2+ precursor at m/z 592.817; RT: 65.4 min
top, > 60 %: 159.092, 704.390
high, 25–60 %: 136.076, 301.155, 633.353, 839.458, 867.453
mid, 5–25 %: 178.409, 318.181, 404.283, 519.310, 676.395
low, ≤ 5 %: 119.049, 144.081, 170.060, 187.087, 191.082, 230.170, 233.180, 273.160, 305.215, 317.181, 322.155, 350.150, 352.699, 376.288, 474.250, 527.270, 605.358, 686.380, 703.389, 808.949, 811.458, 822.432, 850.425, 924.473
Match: (+304.21)-VDNAYWL (prob. 98%)
Modifications: a TMTpro tag on the N-terminus; Explained intensity: 82%; Cleavages seen: 5 of 6; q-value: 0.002; Protein's organism: Homo sapiens; Cleavage: one end was not made by the enzyme
Fragment ions:
- y2, 318.181
- b1, 404.283
- b2, 519.310
- b3, 633.353
- b4, 704.390
- b5, 867.453
- b4-H2O, 686.380
- b5-NH3, 850.425
- a1, 376.288
- a3, 605.358
- a4, 676.395
- a5, 839.458
- int YW-CO, 322.155
- int YW, 350.150
- imm. Y, 136.076
- imm. W, 159.092
- whole tag, 305.215

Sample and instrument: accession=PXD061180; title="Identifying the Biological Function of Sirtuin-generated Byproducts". Origin (species): Homo sapiens. Experimental condition: strain: HCT116; material: cell lysate; extract: soluble fraction after 48-58 °C heat gradient; multiplexed treatments: water control, O-acetyl-ADP-ribose, ADP-ribose, nicotinamide, NAD, AMP (1 mM each). Digestion: trypsin. For these measurements the instrument was Orbitrap Fusion Lumos and fragmentation was done by HCD.